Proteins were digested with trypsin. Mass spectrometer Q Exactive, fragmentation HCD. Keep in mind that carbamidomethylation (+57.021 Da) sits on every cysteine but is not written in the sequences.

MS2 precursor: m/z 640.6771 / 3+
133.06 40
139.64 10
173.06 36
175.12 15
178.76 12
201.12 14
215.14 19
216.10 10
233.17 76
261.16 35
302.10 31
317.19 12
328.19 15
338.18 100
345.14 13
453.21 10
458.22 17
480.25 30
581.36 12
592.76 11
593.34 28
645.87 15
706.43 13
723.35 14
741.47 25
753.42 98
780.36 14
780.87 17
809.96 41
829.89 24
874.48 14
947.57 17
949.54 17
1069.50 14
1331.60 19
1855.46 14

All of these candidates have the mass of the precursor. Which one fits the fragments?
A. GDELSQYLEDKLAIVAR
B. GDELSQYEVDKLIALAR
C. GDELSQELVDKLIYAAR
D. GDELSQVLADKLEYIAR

Result: C, GDELSQELVDKLIYAAR. How many b and y ions match? 7 for A, 7 for B, 13 for C and 7 for D.

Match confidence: 99%
Annotation: 173.06 = b(2); 175.12 = y(1); 201.12 = int(LS); 216.10 = int(SQ); 302.10 = b(3); 317.19 = y(3); 328.19 = int(LVD); 345.14 = int(SQE); 458.22 = int(ELSQ); 480.25 = y(4); 581.36 = y(10) 2+; 593.34 = y(5); 645.87 = y(11) 2+; 706.43 = y(6); 753.42 = y(13) 2+; 809.96 = y(14) 2+; 874.48 = y(15) 2+; 949.54 = y(8)